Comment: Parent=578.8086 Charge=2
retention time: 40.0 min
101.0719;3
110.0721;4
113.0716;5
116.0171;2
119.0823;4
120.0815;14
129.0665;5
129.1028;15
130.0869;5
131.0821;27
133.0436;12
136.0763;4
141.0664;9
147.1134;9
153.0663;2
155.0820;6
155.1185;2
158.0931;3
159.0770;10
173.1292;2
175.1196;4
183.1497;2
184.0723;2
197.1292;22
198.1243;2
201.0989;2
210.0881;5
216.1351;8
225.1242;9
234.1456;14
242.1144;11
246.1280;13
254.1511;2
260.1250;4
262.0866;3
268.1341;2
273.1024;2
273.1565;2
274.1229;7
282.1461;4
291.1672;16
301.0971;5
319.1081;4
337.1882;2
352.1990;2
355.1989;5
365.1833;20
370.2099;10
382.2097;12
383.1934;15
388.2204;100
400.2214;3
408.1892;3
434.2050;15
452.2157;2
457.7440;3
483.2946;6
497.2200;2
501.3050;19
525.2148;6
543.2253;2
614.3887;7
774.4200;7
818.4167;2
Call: [Gln->pyro-Glu]-QIGTC[Carbamidomethyl]ILPGSK
ID confidence: firm
Also possible: n/a
Chemical formula: C50H85N13O16S; Calculated mass: 1155.5958 Da; Precursor mass error: +5.9 ppm; Intensity explained: 78%; Cleavages seen: 9 of 10; Observed mass: 1155.603 Da; Order taken from the database: Q1-I2
Peak labels:
101.0719  imm. Q
129.1028  y1-H2O+
130.0869  y1-NH3+
131.0821  int. GT-CO
133.0436  imm. C(cam)
141.0664  int. GT-H2O
147.1134  y1+
155.0820  int. PG
159.0770  int. GT
197.1292  a2+
216.1351  y2-H2O+
225.1242  b2+
234.1456  y2+
242.1144  int. PGS
246.1280  int. C[Carbamidomethyl]I-CO
254.1511  a3+
262.0866  int. TC[Carbamidomethyl]
273.1565  y3-H2O+
274.1229  int. C[Carbamidomethyl]I
282.1461  b3+
291.1672  y3+
301.0971  int. GTC[Carbamidomethyl]-H2O
319.1081  int. GTC[Carbamidomethyl]
355.1989  a4+
365.1833  b4-H2O+
370.2099  y4-H2O+
383.1934  b4+
388.2204  y4+
457.7440  y9-H2O++
483.2946  y5-H2O+
501.3050  y5+
525.2148  b5-H2O+
543.2253  b5+
614.3887  y6+
774.4200  y7+

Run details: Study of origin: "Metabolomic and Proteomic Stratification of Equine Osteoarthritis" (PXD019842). The sample comes from Equus caballus. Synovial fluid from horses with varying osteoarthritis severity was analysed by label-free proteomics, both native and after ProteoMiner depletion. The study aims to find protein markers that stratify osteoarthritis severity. The sample: material: synovial fluid; extract: native (no depletion). enzyme=trypsin. The mass spectrometer was Q Exactive.